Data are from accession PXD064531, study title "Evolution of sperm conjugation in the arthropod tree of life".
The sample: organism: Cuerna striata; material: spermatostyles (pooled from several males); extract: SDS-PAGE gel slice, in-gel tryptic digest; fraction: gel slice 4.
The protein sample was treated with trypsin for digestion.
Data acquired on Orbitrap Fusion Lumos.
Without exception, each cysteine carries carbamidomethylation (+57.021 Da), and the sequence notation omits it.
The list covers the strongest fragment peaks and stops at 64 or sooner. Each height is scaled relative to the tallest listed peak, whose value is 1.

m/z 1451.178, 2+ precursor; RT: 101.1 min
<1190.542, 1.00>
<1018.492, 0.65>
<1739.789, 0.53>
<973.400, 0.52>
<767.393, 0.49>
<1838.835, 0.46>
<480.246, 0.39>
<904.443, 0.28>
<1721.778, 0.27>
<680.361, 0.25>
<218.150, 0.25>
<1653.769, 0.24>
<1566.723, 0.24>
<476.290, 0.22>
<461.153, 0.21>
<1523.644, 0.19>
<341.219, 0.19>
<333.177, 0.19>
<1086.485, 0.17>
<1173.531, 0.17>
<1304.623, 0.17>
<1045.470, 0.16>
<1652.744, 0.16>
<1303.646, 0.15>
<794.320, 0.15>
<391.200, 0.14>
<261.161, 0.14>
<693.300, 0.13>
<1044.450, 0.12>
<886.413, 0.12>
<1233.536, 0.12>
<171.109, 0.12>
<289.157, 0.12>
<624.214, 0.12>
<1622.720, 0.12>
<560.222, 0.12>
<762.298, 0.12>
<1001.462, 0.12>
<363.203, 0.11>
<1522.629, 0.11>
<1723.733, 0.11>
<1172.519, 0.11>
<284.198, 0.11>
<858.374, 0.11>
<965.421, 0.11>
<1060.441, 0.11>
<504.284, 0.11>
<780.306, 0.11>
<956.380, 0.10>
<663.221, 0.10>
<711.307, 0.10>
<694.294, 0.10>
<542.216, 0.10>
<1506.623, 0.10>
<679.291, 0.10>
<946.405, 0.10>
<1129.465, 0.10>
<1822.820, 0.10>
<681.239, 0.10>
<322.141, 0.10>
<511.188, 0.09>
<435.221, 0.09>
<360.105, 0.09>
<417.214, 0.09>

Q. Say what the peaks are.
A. y2 = 218.150 | int FI = 261.161 | b3 = 284.198 | int GYT = 322.141 | y3 = 333.177 | b4 = 341.219 | int EDD = 360.105 | int LGYT = 435.221 | int TEDD = 461.153 | a5 = 476.290 | y4 = 480.246 | b5 = 504.284 | y6 = 680.361 | y7 = 767.393 | y8 = 904.443 | b9-H2O = 946.405 | y9-NH3 = 1001.462 | y9 = 1018.492 | b10-H2O = 1045.470 | y11-H2O = 1172.519 | y11-NH3 = 1173.531 | y11 = 1190.542 | y12 = 1303.646 | y15 = 1652.744 | y16-H2O = 1721.778 | y16 = 1739.789 | y17 = 1838.835

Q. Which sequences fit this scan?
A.
1) GILGYTEDDVVSSDFIGDNHSSIFDAK [99%]

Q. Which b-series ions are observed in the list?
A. b3, b4 and b5.